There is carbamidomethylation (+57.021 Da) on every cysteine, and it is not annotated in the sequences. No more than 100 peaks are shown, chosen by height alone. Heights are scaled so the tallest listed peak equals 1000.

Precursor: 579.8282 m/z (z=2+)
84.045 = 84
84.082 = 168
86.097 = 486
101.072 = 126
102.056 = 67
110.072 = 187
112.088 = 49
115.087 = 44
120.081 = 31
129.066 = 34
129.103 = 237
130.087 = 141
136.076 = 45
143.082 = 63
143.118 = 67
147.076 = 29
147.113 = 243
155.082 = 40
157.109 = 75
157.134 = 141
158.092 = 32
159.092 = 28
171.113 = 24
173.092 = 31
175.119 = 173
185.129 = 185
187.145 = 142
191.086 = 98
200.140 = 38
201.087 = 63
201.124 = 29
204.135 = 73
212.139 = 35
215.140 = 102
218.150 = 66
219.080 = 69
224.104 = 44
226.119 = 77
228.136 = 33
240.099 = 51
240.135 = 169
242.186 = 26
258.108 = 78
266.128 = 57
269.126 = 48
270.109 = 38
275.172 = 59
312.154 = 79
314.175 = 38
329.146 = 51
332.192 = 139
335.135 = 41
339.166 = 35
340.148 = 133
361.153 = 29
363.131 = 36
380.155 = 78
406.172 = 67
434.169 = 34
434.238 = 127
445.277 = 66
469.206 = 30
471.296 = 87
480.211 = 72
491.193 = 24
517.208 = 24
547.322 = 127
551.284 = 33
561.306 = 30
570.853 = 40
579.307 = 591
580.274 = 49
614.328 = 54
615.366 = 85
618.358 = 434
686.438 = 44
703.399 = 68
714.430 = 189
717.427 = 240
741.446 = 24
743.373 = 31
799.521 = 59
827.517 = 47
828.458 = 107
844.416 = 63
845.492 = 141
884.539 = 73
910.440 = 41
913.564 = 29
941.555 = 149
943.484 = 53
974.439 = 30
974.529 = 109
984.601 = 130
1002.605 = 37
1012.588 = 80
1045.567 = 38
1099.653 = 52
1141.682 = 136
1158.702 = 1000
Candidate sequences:
1) LAEQVAITSAR | 0.99
Molecular formula: C49H87N15O17
Error: +1.2 ppm
Bond coverage: 8 of 10
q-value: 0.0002
Ions assigned: 86.097 immonium L/I; 618.358 y6; 717.427 y7; 185.129 b2; 175.119 y1; 157.134 a2; 845.492 y8; 547.322 y5; 434.238 y4; 101.072 immonium Q; 974.529 y9; 828.458 y8-17; 84.045 immonium E-18; 157.109 y1-18; 102.056 immonium E; 329.146 int(AEQ); 112.088 immonium R-17; 314.175 b3; 1045.567 y10; 158.092 y1-17

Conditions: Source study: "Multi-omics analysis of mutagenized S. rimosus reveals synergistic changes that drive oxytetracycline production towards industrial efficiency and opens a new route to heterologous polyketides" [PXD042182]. Species sampled: Streptomyces rimosus subsp. rimosus. The protein sample was treated with trypsin for digestion. Run on Q Exactive HF. Fragment m/z values are singly charged equivalents where a charge could be assigned, and as recorded otherwise.